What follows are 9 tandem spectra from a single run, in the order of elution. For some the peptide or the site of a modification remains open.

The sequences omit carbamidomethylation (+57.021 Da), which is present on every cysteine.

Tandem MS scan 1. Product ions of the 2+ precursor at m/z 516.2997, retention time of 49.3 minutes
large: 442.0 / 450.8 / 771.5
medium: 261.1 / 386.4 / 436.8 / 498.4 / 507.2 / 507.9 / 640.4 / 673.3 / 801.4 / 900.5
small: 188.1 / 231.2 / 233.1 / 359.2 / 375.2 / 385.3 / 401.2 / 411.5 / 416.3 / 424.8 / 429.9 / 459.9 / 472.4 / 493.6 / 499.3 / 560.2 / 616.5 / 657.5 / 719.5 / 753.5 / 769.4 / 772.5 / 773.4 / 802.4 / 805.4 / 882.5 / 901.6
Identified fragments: [(231.2, "y2 +VL"), (359.2, "y3 +K"), (472.4, "y4 +I"), (657.5, "y6 +GK"), (771.5, "y7 +N"), (386.4, "y7++"), (261.1, "b2 +ME"), (375.2, "b3 +N"), (560.2, "b5 +GK"), (673.3, "b6 +I"), (801.4, "b7 +K"), (401.2, "b7++"), (640.4, "y6-NH3"), (753.5, "y7-H2O"), (233.1, "a2"), (442.0, "y8-H2O++ or b8-H2O++"), (450.8, "y8++ or b8++"), (900.5, "y8 or b8"), (507.2, "p-H2O++"), (772.5, "y7 M+1"), (802.4, "b7 M+1")]
Rank 1: MENGKIKVL
How sure: 99%
Share of listed intensity explained: 72%
Order not shown by the fragments: M1-E2, G4-K5, V8-L9

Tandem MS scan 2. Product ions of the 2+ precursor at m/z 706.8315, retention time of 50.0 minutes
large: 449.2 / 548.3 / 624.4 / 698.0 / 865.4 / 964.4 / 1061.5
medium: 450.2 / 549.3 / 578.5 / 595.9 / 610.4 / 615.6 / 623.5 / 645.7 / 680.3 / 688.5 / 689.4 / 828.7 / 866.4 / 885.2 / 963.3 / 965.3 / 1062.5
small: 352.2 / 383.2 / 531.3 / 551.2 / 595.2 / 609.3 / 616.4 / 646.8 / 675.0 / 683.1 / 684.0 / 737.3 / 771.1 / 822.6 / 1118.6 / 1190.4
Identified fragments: [(352.2, "y3 +GEF"), (548.3, "y5 +PV"), (551.2, "b4"), (680.3, "b5 +E"), (737.3, "b6 +G"), (865.4, "b7 +Q"), (1061.5, "b9 +PV"), (1118.6, "b10 +G"), (624.4, "b11++ +E"), (698.0, "p-H2O++"), (549.3, "y5 M+1"), (866.4, "b7 M+1"), (1062.5, "b9 M+1")]
Rank 1: KVCYEGQPVGEF
How sure: 99%
Share of listed intensity explained: 53%
Order not shown by the fragments: K1-Y4, P8-V9

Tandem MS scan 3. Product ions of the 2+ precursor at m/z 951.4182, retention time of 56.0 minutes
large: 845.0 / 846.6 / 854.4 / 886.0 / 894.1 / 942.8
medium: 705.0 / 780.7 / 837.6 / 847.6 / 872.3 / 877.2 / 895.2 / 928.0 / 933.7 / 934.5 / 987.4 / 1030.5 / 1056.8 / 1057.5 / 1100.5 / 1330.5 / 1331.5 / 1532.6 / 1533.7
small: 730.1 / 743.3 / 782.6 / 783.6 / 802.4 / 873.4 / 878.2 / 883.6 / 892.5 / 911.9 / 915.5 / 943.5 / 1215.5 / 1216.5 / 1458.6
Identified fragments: [(743.3, "y6"), (872.3, "y7 +E"), (987.4, "y8 +D"), (1100.5, "y9 +L"), (1215.5, "y10 +D"), (1330.5, "y11 +D"), (1458.6, "y12 +K"), (894.1, "y15++ +NLT"), (802.4, "b7"), (915.5, "b8 +L"), (1030.5, "b9 +D"), (1532.6, "b13"), (886.0, "b15++ +TH"), (942.8, "p-H2O++"), (873.4, "y7 M+1"), (1216.5, "y10 M+1"), (1331.5, "y11 M+1"), (1533.7, "b13 M+1")]
Rank 1: DNLTKDDLDEEEDTHL
How sure: 99%
Share of listed intensity explained: 42%
Order not shown by the fragments: N2-T4, E11-D13, T14-H15

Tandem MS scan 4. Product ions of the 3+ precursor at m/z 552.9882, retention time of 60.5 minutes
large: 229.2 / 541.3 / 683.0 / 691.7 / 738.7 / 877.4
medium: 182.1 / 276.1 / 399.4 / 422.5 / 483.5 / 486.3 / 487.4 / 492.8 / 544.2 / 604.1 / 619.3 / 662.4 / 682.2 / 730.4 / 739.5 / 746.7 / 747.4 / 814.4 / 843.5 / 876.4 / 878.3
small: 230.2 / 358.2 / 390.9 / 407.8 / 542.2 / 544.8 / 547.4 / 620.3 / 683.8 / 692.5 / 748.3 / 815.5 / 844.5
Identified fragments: [(182.1, "y1 +Y"), (843.5, "y7"), (422.5, "y7++"), (486.3, "y8++ +Q"), (691.7, "y12++"), (276.1, "b2 +FQ"), (814.4, "b7"), (407.8, "b7++"), (682.2, "b12++"), (738.7, "b13++ +I"), (492.8, "b13+++"), (815.5, "b7 M+1"), (844.5, "y7 M+1")]
Rank 1: FQQKPGQPPKLLIY
How sure: 99%
Share of listed intensity explained: 40%
Order not shown by the fragments: F1-Q2, Q3-G6, P8-L12

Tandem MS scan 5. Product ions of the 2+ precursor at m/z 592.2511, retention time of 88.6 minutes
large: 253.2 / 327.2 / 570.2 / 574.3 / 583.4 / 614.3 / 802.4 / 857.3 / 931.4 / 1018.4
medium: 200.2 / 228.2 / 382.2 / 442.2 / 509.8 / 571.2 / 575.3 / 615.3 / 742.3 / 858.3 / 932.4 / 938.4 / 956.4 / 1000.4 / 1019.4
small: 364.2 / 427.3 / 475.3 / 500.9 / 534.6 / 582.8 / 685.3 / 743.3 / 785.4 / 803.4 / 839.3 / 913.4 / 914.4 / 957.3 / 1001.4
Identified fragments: [(253.2, "y2 +SF"), (382.2, "y3 +E"), (570.2, "y5 +GM"), (685.3, "y6 +D"), (742.3, "y7 +G"), (857.3, "y8 +D"), (956.4, "y9 +V"), (228.2, "b2 +NI"), (327.2, "b3 +V"), (442.2, "b4 +D"), (614.3, "b6 +GD"), (802.4, "b8 +GM"), (931.4, "b9 +E"), (1018.4, "b10 +S"), (364.2, "y3-H2O"), (839.3, "y8-H2O"), (938.4, "y9-H2O"), (785.4, "b8-NH3"), (913.4, "b9-H2O"), (1000.4, "b10-H2O"), (200.2, "a2"), (583.4, "p-H2O++"), (571.2, "y5 M+1"), (615.3, "b6 M+1"), (743.3, "y7 M+1"), (803.4, "b8 M+1"), (858.3, "y8 M+1"), (932.4, "b9 M+1"), (957.3, "y9 M+1"), (1019.4, "b10 M+1")]
Rank 1: NIVDGDGMESF
How sure: 99%
Share of listed intensity explained: 87%
Order not shown by the fragments: N1-I2, G7-M8

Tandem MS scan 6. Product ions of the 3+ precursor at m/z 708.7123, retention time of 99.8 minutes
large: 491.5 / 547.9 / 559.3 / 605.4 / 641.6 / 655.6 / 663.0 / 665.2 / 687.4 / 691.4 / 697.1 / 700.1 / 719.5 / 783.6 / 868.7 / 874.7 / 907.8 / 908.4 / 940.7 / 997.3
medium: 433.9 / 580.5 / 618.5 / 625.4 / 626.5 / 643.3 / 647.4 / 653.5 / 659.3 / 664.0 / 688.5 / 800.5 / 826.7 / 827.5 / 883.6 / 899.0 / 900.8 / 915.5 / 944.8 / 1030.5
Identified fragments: [(559.3, "y5"), (687.4, "y6 +Q"), (800.5, "y7 +L"), (915.5, "y8 +D"), (1030.5, "y9 +D"), (647.4, "y16+++"), (625.4, "b5"), (433.9, "b7++ +QL"), (491.5, "b8++ +D"), (547.9, "b9++ +I"), (605.4, "b10++ +D"), (663.0, "b11++ +D"), (719.5, "b12++ +L"), (783.6, "b13++ +Q"), (997.3, "b17++"), (665.2, "b17+++"), (883.6, "b15++ or y15-H2O++")]
Rank 1: SPRFHQLDIDDLQSIRAL
How sure: 99%
Share of listed intensity explained: 45%
Order not shown by the fragments: S1-P2, R3-H5, Q6-L7, S14-A17

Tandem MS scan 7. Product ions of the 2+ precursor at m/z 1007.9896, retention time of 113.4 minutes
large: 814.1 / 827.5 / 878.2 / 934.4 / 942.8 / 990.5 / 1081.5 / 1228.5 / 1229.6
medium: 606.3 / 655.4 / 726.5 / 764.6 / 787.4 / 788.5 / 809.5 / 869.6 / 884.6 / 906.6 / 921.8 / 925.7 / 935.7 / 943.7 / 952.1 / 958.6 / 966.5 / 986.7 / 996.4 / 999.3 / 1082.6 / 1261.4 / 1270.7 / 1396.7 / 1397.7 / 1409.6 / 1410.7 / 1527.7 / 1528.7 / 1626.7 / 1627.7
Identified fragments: [(787.4, "y7"), (934.4, "y8 +F"), (1409.6, "y12"), (606.3, "b5"), (966.5, "b8 +GFR"), (1081.5, "b9 +D"), (1228.5, "b10 +F"), (1396.7, "b12 +PA"), (1527.7, "b13 +M"), (1626.7, "b14 +V"), (814.1, "b14++"), (878.2, "b15++ +Q"), (1082.6, "b9 M+1"), (1229.6, "b10 M+1"), (1397.7, "b12 M+1"), (1410.7, "y12 M+1")]
Rank 1: TFNKDGFRDFPAMVQEL
How sure: 99%
Share of listed intensity explained: 42%
Order not shown by the fragments: T1-D5, G6-R8, P11-A12, E16-L17

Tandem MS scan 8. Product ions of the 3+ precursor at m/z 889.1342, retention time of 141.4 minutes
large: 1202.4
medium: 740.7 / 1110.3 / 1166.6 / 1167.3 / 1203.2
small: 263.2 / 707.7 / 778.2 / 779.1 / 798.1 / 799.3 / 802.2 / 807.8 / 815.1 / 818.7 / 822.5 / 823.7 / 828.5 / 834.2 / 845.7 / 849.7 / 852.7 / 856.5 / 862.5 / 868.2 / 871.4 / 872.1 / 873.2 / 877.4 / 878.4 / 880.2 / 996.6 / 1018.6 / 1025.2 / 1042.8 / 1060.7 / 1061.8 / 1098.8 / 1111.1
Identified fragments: [(263.2, "y2 +PF"), (818.7, "b15++"), (1025.2, "b20++"), (1060.7, "b21++ +A"), (1110.3, "b22++ +V"), (740.7, "b22+++"), (1166.6, "b23++ +I"), (1202.4, "b24++ +A"), (802.2, "b7 or b24+++")]
Rank 1: SLKESQELAQHAAEIGADGIAVIAPF
How sure: 90%
Share of listed intensity explained: 52%
Order not shown by the fragments: S1-I15, G16-I20, P25-F26

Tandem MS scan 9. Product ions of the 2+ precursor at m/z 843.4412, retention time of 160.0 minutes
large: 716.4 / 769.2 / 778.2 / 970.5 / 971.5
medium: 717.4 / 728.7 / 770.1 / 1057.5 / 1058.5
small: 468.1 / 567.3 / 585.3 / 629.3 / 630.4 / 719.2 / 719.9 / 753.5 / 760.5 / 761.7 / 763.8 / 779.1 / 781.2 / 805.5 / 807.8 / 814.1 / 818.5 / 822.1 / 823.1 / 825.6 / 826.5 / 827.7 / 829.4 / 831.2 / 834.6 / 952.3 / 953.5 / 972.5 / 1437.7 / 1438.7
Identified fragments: [(629.3, "y6"), (716.4, "y7 +S"), (970.5, "b10"), (1057.5, "b11 +S"), (567.3, "b7-NH3"), (952.3, "b10-H2O"), (1437.7, "b15-H2O"), (834.6, "p-H2O++"), (630.4, "y6 M+1"), (717.4, "y7 M+1"), (971.5, "b10 M+1")]
Rank 1: AGVALGDSWISPVDSVL
How sure: 60%

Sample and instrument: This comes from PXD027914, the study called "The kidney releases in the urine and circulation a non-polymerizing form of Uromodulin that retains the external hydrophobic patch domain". This sample is of Homo sapiens origin. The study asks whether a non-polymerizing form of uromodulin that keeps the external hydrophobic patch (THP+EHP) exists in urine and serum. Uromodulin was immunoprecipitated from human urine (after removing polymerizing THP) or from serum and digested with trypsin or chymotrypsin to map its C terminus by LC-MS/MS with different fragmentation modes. Immunoprecipitation with anti-THP+EHP antibody; urea denaturation, TCEP reduction, chloroacetamide alkylation, PNGase F deglycosylation, trypsin/LysC or chymotrypsin digestion, C18 cleanup; Orbitrap Fusion Lumos (CID or EThcD) or Exploris 480 with FAIMS. Cleaved with chymotrypsin. Fragmentation used: CID. Fragment tolerance: 0.5 m/z.